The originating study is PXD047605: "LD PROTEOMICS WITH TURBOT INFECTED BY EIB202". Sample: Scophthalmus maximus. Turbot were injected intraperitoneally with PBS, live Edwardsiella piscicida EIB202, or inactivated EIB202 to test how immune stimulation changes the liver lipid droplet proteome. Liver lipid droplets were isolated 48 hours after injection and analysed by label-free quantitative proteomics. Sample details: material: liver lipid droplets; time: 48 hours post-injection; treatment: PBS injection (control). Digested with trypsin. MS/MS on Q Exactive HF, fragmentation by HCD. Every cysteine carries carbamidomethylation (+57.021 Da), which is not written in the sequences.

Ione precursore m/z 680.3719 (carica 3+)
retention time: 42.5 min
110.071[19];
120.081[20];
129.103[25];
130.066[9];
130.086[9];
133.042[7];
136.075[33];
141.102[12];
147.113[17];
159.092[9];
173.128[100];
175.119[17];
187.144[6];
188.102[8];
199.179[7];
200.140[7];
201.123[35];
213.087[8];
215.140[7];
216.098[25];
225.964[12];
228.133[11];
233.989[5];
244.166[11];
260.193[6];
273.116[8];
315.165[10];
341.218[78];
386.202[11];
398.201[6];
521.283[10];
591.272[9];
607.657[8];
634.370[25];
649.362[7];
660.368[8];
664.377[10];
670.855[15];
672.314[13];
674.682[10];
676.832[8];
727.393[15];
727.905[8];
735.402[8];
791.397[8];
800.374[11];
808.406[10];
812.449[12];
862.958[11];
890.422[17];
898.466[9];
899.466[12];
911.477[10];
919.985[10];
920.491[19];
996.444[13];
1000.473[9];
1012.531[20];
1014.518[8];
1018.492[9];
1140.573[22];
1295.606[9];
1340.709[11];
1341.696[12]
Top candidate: SLNTGIITVQNYASHVPPK (confident)
Modifications: none | Molecular formula: C91H147N25O28 | Calculated mass: 2038.0847 Da | Share of listed intensity explained: 66% | Bond coverage: 13 of 18 | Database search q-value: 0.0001 | Residues whose order the peaks leave open: S1-L2, G5-I6, T8-V9, S14-V16
Annotated peaks: a2 (173.128); y3 (341.218); b2 (201.123); Imm-Y (136.075); y1-H2O (129.103); internal NT (216.098); y10 (1140.573); y9 (1012.531); Imm-H (110.071); y17++ isotope (920.491); y1 (147.113); y12++ (670.855); y13++ (727.393); y15++ (812.449); internal LNTG (386.202); y16++ (862.958); y12 (1340.709); internal LN (228.133); y2 (244.166); y6 (664.377); p-NH3+++ (674.682); b3 (315.165); y17++ (919.985); y17-NH3++ (911.477); y1-NH3 (130.086); y8 (898.466); b15-H2O++ (791.397); internal NT-CO (188.102); y7 (735.402); internal NTG (273.116); internal IT (215.140); internal LN-CO (200.140); b4-H2O (398.201); internal IT-CO (187.144)
Another precursor seems to contribute: HAVVNLINYQDDAELATR (3+), giving y1 (175.119); b5 (521.283); b6 (634.370); y6 (660.368); y8 (890.422)